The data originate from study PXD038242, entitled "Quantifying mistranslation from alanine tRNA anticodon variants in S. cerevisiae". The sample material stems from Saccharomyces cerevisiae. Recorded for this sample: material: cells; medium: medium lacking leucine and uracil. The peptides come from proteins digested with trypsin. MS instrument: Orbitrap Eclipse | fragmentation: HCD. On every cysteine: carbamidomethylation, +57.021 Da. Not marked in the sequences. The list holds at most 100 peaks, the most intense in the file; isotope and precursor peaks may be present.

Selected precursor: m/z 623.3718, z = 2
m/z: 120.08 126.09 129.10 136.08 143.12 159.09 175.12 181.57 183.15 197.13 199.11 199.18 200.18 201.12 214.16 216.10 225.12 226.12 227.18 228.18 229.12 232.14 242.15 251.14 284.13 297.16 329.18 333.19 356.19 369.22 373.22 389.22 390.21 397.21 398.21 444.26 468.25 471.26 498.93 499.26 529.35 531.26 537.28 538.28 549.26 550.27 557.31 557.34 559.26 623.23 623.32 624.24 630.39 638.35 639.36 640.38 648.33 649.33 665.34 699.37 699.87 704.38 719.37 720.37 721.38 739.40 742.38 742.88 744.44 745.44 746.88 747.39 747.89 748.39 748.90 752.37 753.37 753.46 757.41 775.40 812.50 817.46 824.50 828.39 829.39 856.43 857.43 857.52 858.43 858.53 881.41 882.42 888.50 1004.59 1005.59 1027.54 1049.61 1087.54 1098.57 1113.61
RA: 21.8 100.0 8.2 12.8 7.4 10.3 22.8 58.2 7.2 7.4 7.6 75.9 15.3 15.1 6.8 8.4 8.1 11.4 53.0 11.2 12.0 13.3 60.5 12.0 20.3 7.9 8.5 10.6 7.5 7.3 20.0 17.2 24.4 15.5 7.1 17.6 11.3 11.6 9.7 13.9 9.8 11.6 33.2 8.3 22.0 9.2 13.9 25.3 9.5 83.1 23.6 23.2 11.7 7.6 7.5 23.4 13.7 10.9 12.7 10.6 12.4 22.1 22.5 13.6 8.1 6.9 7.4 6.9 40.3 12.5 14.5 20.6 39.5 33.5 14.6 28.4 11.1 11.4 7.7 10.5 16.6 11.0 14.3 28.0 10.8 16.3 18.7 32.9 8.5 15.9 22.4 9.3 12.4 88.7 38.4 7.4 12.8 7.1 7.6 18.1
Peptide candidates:
* AK[Acetyl]FINTALLGR (prob. 95%)
Modified residues: acetylation on K2; Calculated monoisotopic mass: 1244.7241 Da; Error: +4.0 ppm; Matched intensity: 27%; Cleavages seen: 7 of 10; Protein: Protein farnesyltransferase subunit beta (RAM1, P22007); Taxon: Saccharomyces cerevisiae; Precursor neutral mass: 1244.729 Da; Residues the ladder does not order: A1-K2, A7-L9
Fragment assignments: 120.08 (immonium F); 126.09 (immonium K(ac)-NH3); 143.12 (immonium K(ac)); 175.12 (y1); 214.16 (a2); 225.12 (b2-NH3); 232.14 (y2); 242.15 (b2); 329.18 (internal INT); 389.22 (b3); 529.35 (y5); 630.39 (y6); 744.44 (y7); 745.44 (y7 iso1); 857.52 (y8); 858.53 (y8 iso1); 1004.59 (y9); 1005.59 (y9 iso1)